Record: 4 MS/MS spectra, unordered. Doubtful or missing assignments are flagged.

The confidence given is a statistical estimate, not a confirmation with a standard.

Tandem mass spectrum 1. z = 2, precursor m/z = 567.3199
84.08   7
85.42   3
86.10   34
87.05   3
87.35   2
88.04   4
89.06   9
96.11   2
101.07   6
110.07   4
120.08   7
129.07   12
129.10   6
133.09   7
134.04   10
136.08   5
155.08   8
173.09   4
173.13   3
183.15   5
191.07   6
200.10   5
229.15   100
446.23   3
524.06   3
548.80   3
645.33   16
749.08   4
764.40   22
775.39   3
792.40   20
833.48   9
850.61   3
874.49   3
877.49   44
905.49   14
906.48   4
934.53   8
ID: AGATTSRFIPL
How sure: 99%
Not ruled out: none found
Modified residues: none
Theoretical neutral mass: 1132.6241 Da
Backbone bonds with an ion: 6 of 10
Protein: Small ribosomal subunit protein uS19 (RPS15, Q01855)
Assigned peaks:
- immonium L/I, 86.10
- a2, 101.07
- immonium F, 120.08
- b2, 129.07
- int AT-H2O, 155.08
- int AT, 173.09
- b3, 200.10
- y2, 229.15
- int TTSR, 446.23
- b7, 645.33
- a8, 764.40
- b8, 792.40
- y7, 833.48
- a9, 877.49
- b9, 905.49
- y8, 934.53

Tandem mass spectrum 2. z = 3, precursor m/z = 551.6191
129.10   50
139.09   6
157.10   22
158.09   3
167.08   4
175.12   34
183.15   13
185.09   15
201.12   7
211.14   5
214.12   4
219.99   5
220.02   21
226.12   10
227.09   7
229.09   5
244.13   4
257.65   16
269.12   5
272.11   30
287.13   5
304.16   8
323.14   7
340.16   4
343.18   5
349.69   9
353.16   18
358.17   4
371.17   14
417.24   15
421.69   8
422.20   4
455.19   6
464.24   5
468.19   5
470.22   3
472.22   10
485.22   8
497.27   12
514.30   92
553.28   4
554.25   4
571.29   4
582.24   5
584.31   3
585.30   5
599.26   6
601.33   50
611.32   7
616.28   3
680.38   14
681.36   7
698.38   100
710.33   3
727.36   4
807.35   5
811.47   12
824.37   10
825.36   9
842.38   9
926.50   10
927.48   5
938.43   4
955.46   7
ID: C(+39.99)KVNNKDLPSPIER
How sure: 75%
Not ruled out: none found
Assigned peaks:
- int PS-CO, 157.10
- y1-NH3, 158.09
- int PS-H2O, 167.08
- y1, 175.12
- int LP-CO, 183.15
- int PS, 185.09
- int LP, 211.14
- int VN, 214.12
- int NN, 229.09
- int KD, 244.13
- y4^2+, 257.65
- b2, 272.11
- y2-NH3, 287.13
- y2, 304.16
- a3, 343.18
- y6^2+, 349.69
- b3-H2O, 353.16
- int NKD, 358.17
- b3, 371.17
- y3, 417.24
- b7^2+, 421.69
- b4-NH3, 468.19
- int NNKD, 472.22
- b4, 485.22
- y4-NH3, 497.27
- y4, 514.30
- b5-NH3, 582.24
- b5, 599.26
- y5, 601.33
- y6-H2O, 680.38
- y6-NH3, 681.36
- y6, 698.38
- b6-NH3, 710.33
- b6, 727.36
- y7, 811.47
- b7-H2O, 824.37
- b7-NH3, 825.36
- b7, 842.38
- y8, 926.50
- b8-NH3, 938.43
- b8, 955.46

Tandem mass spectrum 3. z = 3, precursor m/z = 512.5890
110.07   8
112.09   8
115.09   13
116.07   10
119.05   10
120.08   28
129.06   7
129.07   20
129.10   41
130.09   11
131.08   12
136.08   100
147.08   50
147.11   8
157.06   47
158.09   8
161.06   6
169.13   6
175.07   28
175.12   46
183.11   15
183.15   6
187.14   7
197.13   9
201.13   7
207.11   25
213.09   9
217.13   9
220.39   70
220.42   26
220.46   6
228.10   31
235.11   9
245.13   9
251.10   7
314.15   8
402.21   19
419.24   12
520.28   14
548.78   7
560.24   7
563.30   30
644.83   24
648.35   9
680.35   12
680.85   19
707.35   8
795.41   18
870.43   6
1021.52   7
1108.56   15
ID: SSAYSSRFQTPFR via the M+2 peak
How sure: 99%
Not ruled out: none found
Modified residues: none
Theoretical neutral mass: 1532.7372 Da
Backbone bonds with an ion: 8 of 12
Protein: Large ribosomal subunit protein uL18 (RPL5, P26321)
Assigned peaks:
- immonium R-NH3, 112.09
- immonium F, 120.08
- immonium Y, 136.08
- a2, 147.08
- b2-H2O, 157.06
- y1-NH3, 158.09
- b2, 175.07
- y1, 175.12
- int AY-CO, 207.11
- int PF-CO, 217.13
- b3-H2O, 228.10
- int AY, 235.11
- int PF, 245.13
- int YS, 251.10
- y3-NH3, 402.21
- y3, 419.24
- y4, 520.28
- y9^2+, 563.30
- y10^2+, 644.83
- y5, 648.35
- y11^2+, 680.35
- y11^2+ M+1, 680.85
- y6, 795.41
- y8-NH3, 1021.52
- y9-NH3, 1108.56

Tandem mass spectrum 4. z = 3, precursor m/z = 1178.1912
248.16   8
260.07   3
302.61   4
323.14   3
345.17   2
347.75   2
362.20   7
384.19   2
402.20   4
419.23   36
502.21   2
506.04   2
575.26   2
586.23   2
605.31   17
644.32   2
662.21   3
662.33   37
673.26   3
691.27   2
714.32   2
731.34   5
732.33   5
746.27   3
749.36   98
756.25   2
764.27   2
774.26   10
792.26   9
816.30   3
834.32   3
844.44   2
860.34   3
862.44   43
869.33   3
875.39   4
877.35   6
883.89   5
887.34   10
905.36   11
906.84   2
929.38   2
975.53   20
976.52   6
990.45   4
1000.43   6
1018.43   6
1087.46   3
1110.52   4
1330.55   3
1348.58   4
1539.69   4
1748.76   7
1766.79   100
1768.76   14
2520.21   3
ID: unassigned

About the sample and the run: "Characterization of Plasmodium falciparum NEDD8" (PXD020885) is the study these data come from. The biological source of the sample is Saccharomyces cerevisiae. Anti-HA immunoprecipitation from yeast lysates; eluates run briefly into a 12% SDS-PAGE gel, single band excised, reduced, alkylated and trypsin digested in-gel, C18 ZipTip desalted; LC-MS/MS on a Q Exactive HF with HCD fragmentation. Sample details: strain: BY4741; material: anti-HA immunoprecipitate of cell lysate; genotype: wild type; treatment: anti-HA immunoprecipitation; medium: YPD; extract: in-gel tryptic digest. Enzyme: trypsin. Instrument: Q Exactive HF (fragmentation by HCD).